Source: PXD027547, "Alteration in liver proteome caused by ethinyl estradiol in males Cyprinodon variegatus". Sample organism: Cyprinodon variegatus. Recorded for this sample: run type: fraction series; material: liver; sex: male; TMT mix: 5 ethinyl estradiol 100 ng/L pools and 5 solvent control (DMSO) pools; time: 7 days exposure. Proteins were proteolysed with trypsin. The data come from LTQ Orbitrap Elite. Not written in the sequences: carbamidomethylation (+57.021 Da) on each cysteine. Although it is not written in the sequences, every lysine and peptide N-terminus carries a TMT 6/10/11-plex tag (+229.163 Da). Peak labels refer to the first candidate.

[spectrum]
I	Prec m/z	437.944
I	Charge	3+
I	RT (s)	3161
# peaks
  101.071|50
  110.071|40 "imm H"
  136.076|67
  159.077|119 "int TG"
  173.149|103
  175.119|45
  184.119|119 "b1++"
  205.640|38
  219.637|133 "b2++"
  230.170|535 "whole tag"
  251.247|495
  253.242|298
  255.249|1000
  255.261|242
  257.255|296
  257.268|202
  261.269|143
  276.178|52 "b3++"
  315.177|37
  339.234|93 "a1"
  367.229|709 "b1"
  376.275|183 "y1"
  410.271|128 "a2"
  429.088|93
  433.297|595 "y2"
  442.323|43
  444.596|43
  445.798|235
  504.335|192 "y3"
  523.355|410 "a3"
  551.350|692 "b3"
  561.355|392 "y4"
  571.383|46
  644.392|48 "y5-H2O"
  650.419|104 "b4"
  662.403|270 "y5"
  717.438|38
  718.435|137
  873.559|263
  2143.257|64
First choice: HALVTGAGK, confident, 99%
Formula: C53[13C]8H104N14[15N]2O15
Theoretical neutral mass: 1310.8076 Da
Species: Cyprinodon variegatus
Observed mass: 1310.810 Da
Residues whose order the peaks leave open: none